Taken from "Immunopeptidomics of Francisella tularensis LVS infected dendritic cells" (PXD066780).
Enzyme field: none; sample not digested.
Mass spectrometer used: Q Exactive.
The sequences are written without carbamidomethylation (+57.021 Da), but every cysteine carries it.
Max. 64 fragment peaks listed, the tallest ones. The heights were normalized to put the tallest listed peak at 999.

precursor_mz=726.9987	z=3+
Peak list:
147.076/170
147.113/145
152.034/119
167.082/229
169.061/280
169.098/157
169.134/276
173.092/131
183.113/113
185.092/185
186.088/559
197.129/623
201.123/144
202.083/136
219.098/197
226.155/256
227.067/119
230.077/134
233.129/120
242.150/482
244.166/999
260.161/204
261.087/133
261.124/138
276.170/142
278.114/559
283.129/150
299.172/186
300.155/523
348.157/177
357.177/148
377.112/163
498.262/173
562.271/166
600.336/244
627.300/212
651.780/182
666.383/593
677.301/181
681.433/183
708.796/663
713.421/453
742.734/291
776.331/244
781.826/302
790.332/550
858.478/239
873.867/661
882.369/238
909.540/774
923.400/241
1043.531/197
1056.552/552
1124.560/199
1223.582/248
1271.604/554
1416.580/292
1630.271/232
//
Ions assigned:
y2+ 260.161
y6+ 600.336
b2+ 230.077
b3+ 377.112
b11+ 1416.580
b11++ 708.796
b12++ 790.332
b14++ 882.369
y2-H2O+ 242.150
y3-H2O+ 299.172
y3-NH3+ 300.155
b12-NH3++ 781.826
b14-NH3++ 873.867
b15-NH3++ 923.400
a2+ 202.083
internal-YPS 348.157
Assignment: DNM[Oxidation]YKRSNEFDYPSVGQL
Match confidence: 90%
Competing matches: none
Modifications: oxidation on M3 | Calculated mass: 2177.9688 Da | Mass error: +2.5 ppm | Bonds covered: 6 of 17 | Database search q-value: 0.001 | Source protein: Integrin beta-2 (Itgb2, P11835) | Protein positions: 291-308 | Taxon: Mus musculus | Stretches of unproven order: D1-N2, Y4-D11, P13-S14, V15-G16, Q17-L18